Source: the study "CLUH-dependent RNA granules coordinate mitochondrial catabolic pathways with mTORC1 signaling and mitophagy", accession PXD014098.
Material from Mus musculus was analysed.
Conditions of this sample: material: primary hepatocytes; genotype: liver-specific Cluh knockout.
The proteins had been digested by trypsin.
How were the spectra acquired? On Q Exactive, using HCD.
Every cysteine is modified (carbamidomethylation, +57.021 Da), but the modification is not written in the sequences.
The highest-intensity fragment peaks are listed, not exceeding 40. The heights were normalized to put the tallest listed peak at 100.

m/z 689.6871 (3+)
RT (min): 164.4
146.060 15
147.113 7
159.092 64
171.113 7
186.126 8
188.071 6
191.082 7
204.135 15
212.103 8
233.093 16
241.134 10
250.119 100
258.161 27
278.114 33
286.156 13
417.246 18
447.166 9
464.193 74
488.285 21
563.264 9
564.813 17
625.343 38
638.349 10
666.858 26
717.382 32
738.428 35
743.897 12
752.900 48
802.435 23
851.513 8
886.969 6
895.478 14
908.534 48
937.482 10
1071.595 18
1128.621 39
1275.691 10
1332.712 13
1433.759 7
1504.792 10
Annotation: y1 +K at 147.113 | y2 +G at 204.135 | y5 +GGV at 417.246 | y6 +A at 488.285 | y7 +H at 625.343 | y8 +I at 738.428 | y9 +I at 851.513 | y10 +G at 908.534 | y11 +Y at 1071.595 | y12 +G at 1128.621 | y12++ at 564.813 | y13 +F at 1275.691 | y13++ at 638.349 | y14 +G at 1332.712 | y14++ at 666.858 | y15 +T at 1433.759 | y15++ at 717.382 | y16 +A at 1504.792 | y16++ at 752.900 | y17++ +V at 802.435 | y18++ +W at 895.478 | b2 +NY at 278.114 | b3 +W at 464.193 | b4 +V at 563.264 | y2-H2O at 186.126 | y16-H2O++ at 743.897 | y18-NH3++ at 886.969 | b3-NH3 at 447.166 | a2 at 250.119 | internal VA at 171.113 | internal WV-CO at 258.161 | internal WV at 286.156 | immonium W at 159.092
Proposed peptides:
#1 NYWVATGFGYGIIHAGGVGK: 0.99
Theoretical neutral mass: 2066.0374 Da
Share of listed intensity explained: 92%
Bond coverage: 16 of 19
Residues the ladder does not order: N1-Y2, G16-V18